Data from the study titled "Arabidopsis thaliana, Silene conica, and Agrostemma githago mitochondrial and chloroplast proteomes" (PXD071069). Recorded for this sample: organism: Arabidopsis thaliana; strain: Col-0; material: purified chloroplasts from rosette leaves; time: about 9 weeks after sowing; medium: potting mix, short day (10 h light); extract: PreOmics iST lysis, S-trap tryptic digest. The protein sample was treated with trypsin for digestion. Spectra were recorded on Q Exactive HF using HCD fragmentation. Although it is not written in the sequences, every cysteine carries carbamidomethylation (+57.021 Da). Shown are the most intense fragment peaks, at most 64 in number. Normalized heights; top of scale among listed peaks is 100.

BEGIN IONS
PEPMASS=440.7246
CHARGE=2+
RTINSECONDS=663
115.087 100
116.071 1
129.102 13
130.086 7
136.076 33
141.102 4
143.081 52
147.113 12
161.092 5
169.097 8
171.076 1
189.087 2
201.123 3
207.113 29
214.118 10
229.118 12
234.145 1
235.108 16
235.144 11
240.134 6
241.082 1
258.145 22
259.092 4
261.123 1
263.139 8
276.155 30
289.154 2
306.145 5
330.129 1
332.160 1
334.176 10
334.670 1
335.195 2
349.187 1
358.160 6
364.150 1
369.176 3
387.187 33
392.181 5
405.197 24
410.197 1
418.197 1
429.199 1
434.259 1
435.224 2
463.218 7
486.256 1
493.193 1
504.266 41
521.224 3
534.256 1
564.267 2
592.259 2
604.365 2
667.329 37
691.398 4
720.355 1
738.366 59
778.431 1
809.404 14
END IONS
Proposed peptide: AAAYVEEK (prob. 99%)
Modifications: none; Error: +1.0 ppm; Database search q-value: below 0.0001; Measured neutral mass: 879.435 Da; Order not fixed by the main ion series: none
Identified fragments: 115.087 [a2]; 129.102 [y1-H2O]; 130.086 [y1-NH3]; 136.076 [Imm-Y]; 143.081 [b2]; 147.113 [y1]; 201.123 [internal-VE-CO]; 207.113 [internal-AY-CO]; 214.118 [b3]; 229.118 [internal-VE]; 235.108 [internal-AY]; 235.144 [internal-YV-CO]; 241.082 [internal-EE-H2O]; 258.145 [y2-H2O]; 259.092 [internal-EE]; 263.139 [internal-YV]; 276.155 [y2]; 306.145 [internal-AAY]; 334.176 [internal-AYV]; 358.160 [internal-VEE]; 387.187 [y3-H2O]; 392.181 [internal-YVE]; 405.197 [y3]; 463.218 [internal-AYVE]; 486.256 [y4-H2O]; 504.266 [y4]; 521.224 [internal-YVEE]; 667.329 [y5]; 720.355 [y6-H2O]; 738.366 [y6]; 809.404 [y7]
Probably mixed in: TSSGLVTSK (2+), giving 189.087 [b2]; 234.145 [y2]; 335.195 [y3]; 434.259 [y4]; 604.365 [y6]; 691.398 [y7]; 778.431 [y8]